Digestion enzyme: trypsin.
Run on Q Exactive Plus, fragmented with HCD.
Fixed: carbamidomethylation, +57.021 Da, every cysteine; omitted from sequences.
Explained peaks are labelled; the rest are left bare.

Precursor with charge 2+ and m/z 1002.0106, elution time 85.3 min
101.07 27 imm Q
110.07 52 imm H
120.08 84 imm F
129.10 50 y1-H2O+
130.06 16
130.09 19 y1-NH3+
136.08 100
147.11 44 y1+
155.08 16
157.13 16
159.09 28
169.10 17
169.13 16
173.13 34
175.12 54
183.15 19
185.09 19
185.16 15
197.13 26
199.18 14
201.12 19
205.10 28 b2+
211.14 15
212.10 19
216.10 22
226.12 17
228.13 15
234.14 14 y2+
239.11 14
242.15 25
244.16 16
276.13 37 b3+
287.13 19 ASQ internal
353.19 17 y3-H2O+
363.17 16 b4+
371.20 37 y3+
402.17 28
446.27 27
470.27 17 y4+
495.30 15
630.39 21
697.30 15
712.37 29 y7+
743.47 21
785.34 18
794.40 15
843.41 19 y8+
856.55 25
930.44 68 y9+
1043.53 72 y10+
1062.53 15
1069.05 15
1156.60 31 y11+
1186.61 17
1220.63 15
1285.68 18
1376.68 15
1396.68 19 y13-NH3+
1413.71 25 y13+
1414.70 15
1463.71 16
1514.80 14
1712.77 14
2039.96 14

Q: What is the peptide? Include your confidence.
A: GFASQVEQLISMGANVHSK
Match confidence: 99%

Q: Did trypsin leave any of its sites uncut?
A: Count: 0.